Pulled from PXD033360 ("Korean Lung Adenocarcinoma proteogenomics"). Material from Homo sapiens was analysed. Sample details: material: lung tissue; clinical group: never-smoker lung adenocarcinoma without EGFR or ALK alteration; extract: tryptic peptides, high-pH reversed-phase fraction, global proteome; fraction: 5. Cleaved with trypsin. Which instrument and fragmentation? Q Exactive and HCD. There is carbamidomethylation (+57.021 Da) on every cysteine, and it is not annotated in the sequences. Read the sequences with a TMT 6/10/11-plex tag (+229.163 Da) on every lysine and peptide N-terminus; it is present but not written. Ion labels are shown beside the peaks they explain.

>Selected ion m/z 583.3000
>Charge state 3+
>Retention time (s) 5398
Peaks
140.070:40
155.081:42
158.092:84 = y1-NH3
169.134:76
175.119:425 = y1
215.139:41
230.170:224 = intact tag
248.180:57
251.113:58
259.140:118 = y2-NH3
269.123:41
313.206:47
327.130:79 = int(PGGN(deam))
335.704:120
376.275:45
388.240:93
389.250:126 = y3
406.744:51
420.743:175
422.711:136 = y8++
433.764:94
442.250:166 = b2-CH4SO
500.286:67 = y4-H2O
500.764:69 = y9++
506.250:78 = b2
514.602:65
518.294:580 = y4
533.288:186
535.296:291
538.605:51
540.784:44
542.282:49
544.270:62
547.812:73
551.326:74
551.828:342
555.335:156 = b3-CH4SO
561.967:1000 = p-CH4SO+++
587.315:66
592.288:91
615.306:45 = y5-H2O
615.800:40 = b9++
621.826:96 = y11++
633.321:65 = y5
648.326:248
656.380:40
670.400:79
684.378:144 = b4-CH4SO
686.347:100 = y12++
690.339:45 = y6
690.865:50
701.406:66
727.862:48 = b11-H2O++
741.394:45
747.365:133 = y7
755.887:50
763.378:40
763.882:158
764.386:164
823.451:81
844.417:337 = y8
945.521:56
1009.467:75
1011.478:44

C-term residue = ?
Arginine (R)

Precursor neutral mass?
M = (m/z − 1.00728) × 3 = 1746.878 Da.

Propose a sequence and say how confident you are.
M(ox)ELERPGGN(deam)EITR (confidence 0.99)

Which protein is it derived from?
Fibrinogen alpha chain (FGA, P02671), residues 259 to 271.